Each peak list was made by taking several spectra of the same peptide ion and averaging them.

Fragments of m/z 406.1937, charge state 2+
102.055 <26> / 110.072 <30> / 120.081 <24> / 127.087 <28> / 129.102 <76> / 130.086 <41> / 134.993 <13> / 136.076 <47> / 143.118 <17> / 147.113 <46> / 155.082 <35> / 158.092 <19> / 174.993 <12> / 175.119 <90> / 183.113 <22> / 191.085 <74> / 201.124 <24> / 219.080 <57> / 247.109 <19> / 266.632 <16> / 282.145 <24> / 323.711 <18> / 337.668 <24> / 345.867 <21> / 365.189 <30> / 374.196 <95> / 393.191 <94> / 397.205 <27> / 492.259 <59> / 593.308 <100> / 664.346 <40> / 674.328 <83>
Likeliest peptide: M[Oxidation]ATVSMR (0.99)
Calculated mass: 810.3728 Da | Cleavages seen: 5 of 6 | Protein match: Small ribosomal subunit protein uS2 (rpsB, P0A7V0) | Residues: 1-7 | Species: Escherichia coli | Order taken from the database: S5-M6
Peak assignments: 155.082: b(2)-CH4SO; 158.092: y(1)-NH3; 175.119: y(1); 183.113: TV-H2O internal; 191.085: a(2); 201.124: TV internal; 219.080: b(2); 374.196: parent-CH4SO^2; 393.191: y(3); 492.259: y(4); 593.308: y(5); 664.346: y(6)

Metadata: The sample was prepared from Escherichia coli. Precursors were fragmented using HCD.